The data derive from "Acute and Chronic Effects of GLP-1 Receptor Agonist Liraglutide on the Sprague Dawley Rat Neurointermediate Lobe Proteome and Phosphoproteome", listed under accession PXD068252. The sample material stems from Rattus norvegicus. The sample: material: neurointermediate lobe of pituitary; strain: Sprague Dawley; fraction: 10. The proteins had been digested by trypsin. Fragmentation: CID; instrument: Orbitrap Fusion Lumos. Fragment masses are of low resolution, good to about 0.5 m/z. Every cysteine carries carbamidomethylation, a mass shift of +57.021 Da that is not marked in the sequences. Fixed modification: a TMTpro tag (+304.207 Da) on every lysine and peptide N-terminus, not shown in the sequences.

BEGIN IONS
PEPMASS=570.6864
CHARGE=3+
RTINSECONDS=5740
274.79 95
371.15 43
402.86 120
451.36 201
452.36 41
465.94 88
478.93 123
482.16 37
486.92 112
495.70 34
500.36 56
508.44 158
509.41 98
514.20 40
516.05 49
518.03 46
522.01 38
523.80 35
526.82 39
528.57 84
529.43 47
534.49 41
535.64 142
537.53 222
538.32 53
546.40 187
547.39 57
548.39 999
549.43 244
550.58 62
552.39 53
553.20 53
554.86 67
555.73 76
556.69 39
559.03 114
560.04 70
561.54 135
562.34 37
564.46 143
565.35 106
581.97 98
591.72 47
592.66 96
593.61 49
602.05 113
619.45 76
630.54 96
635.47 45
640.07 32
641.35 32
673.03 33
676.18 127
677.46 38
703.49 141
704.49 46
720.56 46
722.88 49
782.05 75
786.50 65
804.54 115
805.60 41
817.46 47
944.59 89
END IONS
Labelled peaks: 274.79 [y2²⁺], 402.86 [b5²⁺], 451.36 [y1], 452.36 [y1 M+1], 486.92 [b6-H2O²⁺], 537.53 [b7-H2O²⁺], 546.40 [b7²⁺], 548.39 [y2], 549.43 [y2 M+1], 581.97 [b8²⁺], 619.45 [y3], 630.54 [b9²⁺], 703.49 [b4], 704.49 [b4 M+1], 720.56 [y4], 804.54 [b5], 805.60 [b5 M+1]
Best hit: TALLTWTAPK
Match confidence: 99%
Calculated monoisotopic mass: 1709.0373 Da
Precursor mass error: +0.0 ppm
Neutral mass: 1709.037 Da